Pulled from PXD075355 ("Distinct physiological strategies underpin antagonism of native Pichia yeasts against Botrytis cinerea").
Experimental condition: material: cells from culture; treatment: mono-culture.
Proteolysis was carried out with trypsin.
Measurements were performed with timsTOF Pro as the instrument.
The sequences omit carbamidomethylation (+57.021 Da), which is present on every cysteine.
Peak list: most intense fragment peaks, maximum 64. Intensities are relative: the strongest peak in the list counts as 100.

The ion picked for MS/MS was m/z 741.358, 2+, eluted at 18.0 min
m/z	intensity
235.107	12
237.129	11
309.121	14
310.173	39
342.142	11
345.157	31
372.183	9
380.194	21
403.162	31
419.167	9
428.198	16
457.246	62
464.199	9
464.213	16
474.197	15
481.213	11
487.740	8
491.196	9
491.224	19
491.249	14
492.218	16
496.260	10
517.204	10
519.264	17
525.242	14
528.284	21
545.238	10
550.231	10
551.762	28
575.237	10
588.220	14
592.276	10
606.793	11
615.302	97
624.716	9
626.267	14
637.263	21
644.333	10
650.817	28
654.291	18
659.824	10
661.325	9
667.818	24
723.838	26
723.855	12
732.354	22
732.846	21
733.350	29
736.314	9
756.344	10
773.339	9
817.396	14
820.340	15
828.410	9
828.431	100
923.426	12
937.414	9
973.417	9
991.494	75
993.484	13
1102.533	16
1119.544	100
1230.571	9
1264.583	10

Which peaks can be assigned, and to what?
310.173 y2
457.246 y3
528.284 y4
828.431 y7
991.494 y8
1119.544 y9
667.818 y11²⁺
235.107 b2
491.224 b4
654.291 b5
487.740 y8-NH3²⁺
1102.533 y9-NH3
551.762 y9-NH3²⁺
1230.571 y10-NH3
615.302 y10-H2O²⁺
345.157 b3-H2O
474.197 b4-NH3
637.263 b5-NH3
937.414 b8-NH3
732.354 precursor-H2O²⁺
732.846 precursor-NH3²⁺
464.213 internal-YSNV
733.350 precursor-NH3²⁺ 13C

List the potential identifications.
FSQQYSNVAFYK - 0.99

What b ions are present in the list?
b2, b4 and b5.